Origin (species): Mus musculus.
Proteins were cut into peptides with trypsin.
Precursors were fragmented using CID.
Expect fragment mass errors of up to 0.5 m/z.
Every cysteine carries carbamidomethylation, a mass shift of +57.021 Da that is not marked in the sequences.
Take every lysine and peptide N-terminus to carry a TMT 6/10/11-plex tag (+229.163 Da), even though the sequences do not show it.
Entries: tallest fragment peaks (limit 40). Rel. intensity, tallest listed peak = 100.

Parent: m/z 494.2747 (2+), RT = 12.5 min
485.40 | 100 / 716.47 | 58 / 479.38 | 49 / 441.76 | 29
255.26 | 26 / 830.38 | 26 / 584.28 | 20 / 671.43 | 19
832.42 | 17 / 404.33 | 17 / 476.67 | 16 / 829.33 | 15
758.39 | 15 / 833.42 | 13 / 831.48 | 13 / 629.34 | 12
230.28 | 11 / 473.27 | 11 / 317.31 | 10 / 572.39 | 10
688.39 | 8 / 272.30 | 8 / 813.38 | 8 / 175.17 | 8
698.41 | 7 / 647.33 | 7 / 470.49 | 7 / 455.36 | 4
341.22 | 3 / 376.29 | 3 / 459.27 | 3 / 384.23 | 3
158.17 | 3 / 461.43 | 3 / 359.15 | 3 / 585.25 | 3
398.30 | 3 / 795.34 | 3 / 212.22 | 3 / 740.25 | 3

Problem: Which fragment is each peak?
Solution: 485.40 = precursor-H2O 2+; 716.47 = b6; 255.26 = y2-NH3; 584.28 = y6; 671.43 = y7; 404.33 = b2; 629.34 = b5; 473.27 = a3; 317.31 = b1; 572.39 = b4; 688.39 = a6; 272.30 = y2; 813.38 = b7; 175.17 = y1; 698.41 = b6-H2O; 341.22 = y3-H2O; 376.29 = a2; 158.17 = y1-NH3; 359.15 = y3; 585.25 = y6 isotope; 398.30 = y4-H2O

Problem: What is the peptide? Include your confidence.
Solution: SSPAGSPR
Confidence in the match: near certain, 99%

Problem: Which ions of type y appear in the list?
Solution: y1, y2, y3, y6 and y7.